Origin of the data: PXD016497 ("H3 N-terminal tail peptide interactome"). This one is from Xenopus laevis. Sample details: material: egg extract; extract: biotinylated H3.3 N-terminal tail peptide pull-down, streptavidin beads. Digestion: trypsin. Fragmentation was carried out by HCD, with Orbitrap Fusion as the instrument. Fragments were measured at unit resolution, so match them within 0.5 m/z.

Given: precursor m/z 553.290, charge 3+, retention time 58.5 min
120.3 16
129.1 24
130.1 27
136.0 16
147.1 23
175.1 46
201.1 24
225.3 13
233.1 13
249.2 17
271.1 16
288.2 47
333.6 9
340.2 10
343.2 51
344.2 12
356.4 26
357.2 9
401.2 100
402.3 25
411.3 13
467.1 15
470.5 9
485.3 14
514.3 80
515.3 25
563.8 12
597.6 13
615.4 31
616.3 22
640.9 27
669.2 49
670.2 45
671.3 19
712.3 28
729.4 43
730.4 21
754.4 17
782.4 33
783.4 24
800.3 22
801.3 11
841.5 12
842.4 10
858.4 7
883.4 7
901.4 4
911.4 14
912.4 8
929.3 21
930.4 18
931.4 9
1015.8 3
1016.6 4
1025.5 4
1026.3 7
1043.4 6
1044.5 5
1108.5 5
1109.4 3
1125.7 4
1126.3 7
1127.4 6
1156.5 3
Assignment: EFAHSDLENTLILR - 99%
Mods: none
Calculated mass: 1656.8471 Da
Share of listed intensity explained: 54%
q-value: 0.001
Protein match: Transferrin receptor protein 1 (tfrc.L, A0A1L8G9X7)
Protein's organism: Xenopus laevis
Observed mass: 1656.848 Da
Order not shown by the fragments: E1-H4, S5-L7
Assigned peaks:
120.3 16 none
129.1 24 none
130.1 27 none
136.0 16 none
147.1 23 none
175.1 46 y1
201.1 24 y3^2
225.3 13 none
233.1 13 none
249.2 17 a2
271.1 16 y2-17
288.2 47 y2
333.6 9 none
340.2 10 none
343.2 51 none
344.2 12 none
356.4 26 none
357.2 9 none
401.2 100 y3
402.3 25 y3 iso1
411.3 13 none
467.1 15 b4-18
470.5 9 none
485.3 14 b4
514.3 80 y4
515.3 25 y4 iso1
563.8 12 b10-18^2
597.6 13 none
615.4 31 y5
616.3 22 none
640.9 27 none
669.2 49 b6-18
670.2 45 none
671.3 19 none
712.3 28 none
729.4 43 y6
730.4 21 y6 iso1
754.4 17 none
782.4 33 none
783.4 24 none
800.3 22 b7
801.3 11 b7 iso1
841.5 12 y7-17
842.4 10 none
858.4 7 y7
883.4 7 none
901.4 4 a8
911.4 14 b8-18
912.4 8 b8-18 iso1
929.3 21 b8
930.4 18 none
931.4 9 none
1015.8 3 none
1016.6 4 none
1025.5 4 b9-18
1026.3 7 none
1043.4 6 b9
1044.5 5 none
1108.5 5 none
1109.4 3 none
1125.7 4 none
1126.3 7 none
1127.4 6 none
1156.5 3 y10-17